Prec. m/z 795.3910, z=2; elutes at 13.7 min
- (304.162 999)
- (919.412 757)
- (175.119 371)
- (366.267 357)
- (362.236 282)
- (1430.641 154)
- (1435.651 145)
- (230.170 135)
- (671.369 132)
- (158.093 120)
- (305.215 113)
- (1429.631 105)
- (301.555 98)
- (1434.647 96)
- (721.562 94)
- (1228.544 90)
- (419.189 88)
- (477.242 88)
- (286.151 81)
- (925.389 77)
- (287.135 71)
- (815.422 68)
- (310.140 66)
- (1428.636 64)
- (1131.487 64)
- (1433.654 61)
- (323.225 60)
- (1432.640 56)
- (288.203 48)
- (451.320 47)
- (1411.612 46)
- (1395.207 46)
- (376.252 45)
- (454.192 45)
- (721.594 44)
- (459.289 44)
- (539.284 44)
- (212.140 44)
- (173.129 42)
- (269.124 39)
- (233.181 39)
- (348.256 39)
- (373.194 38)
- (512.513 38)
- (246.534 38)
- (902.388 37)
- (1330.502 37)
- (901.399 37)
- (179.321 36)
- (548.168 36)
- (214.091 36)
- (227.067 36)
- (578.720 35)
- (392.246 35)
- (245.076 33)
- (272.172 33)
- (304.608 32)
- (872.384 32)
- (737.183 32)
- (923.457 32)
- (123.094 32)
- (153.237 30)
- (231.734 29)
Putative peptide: [TMTpro]-GPPDGSLNEDER (secure)
Chemical formula: C59[13C]7H105N17[15N]2O26 | Precursor error: +1.3 ppm | Matched intensity: 57% | Cleavages seen: 7 of 11 | Observed mass: 1588.767 Da
Peak labels: y1 +R (175.119) | y2 +E (304.162) | y3 +D (419.189) | y8 (919.412) | y10 +PD (1131.487) | y11 +P (1228.544) | b1 +[TMTpro]-G (362.236) | b2 +P (459.289) | b4 +PD (671.369) | b6 +GS (815.422) | y1-NH3 (158.093) | y2-H2O (286.151) | y2-NH3 (287.135) | y8-H2O (901.399) | y8-NH3 (902.388) | int ED-H2O (227.067) | int ED (245.076) | int PPD (310.140) | int PPDGS (454.192) | intact tag (305.215)

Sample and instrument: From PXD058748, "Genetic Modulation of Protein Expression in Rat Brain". This sample is of Rattus norvegicus origin. Recorded for this sample: material: whole brain. The protease used was trypsin. Peptides were fragmented with HCD and the spectra were recorded on Orbitrap Fusion.